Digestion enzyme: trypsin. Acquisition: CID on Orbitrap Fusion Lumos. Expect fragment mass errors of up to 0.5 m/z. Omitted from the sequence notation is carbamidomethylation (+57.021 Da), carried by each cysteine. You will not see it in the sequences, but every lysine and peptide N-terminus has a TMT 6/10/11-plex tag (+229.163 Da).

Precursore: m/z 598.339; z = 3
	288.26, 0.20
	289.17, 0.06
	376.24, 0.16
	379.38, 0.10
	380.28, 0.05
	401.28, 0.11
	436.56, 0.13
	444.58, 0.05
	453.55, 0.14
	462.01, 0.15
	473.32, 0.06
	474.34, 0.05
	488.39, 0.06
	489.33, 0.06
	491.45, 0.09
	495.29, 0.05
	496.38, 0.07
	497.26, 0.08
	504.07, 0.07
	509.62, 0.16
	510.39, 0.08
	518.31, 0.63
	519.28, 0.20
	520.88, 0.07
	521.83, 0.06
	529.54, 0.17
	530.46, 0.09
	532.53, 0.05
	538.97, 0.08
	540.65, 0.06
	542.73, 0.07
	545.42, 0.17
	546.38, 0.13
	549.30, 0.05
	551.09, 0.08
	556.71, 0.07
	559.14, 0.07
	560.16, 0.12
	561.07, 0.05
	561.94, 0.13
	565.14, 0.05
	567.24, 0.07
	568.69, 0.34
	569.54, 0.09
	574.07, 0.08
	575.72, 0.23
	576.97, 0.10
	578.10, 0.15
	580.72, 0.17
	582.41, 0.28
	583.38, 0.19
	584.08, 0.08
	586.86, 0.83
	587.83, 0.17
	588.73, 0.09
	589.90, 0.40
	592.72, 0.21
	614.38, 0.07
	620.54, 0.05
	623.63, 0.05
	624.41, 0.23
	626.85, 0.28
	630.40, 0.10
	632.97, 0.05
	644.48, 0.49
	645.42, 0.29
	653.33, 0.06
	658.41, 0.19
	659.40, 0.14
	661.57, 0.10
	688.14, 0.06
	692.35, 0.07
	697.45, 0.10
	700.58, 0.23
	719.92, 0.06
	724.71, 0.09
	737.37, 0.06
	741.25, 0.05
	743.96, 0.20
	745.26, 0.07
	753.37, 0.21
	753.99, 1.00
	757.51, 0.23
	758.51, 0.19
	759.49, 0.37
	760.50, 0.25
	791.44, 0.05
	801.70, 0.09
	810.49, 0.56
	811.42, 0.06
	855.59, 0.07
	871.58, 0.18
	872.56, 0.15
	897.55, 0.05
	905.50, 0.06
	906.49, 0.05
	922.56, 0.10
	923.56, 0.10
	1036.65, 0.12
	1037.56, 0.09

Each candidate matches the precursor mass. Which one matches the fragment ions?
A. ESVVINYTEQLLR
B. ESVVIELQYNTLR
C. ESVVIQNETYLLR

A
Per candidate, the matched b and y ions number 16 for A, 8 for B and 9 for C.

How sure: 99%
Fragment assignments: 288.26 [y2]; 401.28 [y3]; 658.41 [y5]; 759.49 [y6]; 922.56 [y7]; 462.01 [y7^2+]; 1036.65 [y8]; 545.42 [b3]; 644.48 [b4]; 757.51 [b5]; 871.58 [b6]; 436.56 [b6^2+]; 568.69 [b8^2+]; 632.97 [b9^2+]; 753.37 [b11^2+]; 592.72 [parent-18^3+]; 1037.56 [y8 13C]